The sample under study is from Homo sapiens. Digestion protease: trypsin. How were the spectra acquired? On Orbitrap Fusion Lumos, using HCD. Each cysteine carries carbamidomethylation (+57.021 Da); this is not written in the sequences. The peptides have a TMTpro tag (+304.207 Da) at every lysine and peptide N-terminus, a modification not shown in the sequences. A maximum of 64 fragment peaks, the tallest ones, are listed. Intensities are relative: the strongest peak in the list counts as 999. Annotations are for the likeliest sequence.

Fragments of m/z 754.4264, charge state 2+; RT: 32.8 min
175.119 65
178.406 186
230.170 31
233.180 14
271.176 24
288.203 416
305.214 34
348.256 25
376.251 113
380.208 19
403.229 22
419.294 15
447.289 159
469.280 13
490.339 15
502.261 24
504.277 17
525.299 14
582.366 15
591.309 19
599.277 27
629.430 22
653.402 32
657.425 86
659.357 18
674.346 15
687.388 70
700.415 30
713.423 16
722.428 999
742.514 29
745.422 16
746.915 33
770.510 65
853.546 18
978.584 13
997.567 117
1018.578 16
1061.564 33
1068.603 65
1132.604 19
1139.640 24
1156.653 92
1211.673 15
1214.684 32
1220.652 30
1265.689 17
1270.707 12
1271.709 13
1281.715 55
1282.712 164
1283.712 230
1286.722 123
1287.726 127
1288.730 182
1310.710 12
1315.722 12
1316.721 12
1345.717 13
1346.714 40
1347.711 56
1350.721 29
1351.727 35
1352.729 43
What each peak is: 175.119 is y1+, 288.203 is y2+, 403.229 is y3+, 504.277 is y4+, 591.309 is y5+, 1061.564 is y9+, 1132.604 is y10+, 376.251 is b1+, 447.289 is b2+, 657.425 is b4+, 770.510 is b5+, 1220.652 is b9+, 271.176 is y2-NH3+, 674.346 is y6-CH4SO+, 997.567 is y9-CH4SO+, 1068.603 is y10-CH4SO+, 853.546 is b6-CH4SO+, 1156.653 is b9-CH4SO+, 1315.722 is b10-H2O+, 348.256 is a1+, 419.294 is a2+, 629.430 is a4+, 742.514 is a5+, 722.428 is precursor-CH4SO++, 745.422 is precursor-H2O++, 305.214 is tag ion, 1316.721 is b10-H2O+ 13C
Proposed sequence: AAPLLM[Oxidation]STDLR (confident)
PTMs: oxidation on M6; Elemental formula: C59[13C]7H115N15[15N]2O20S; Precursor error: -1.2 ppm; Matched intensity: 58%; Species: Homo sapiens; Measured neutral mass: 1506.838 Da; Cleavage: one end was not made by the enzyme; Order not fixed by the main ion series: P3-L4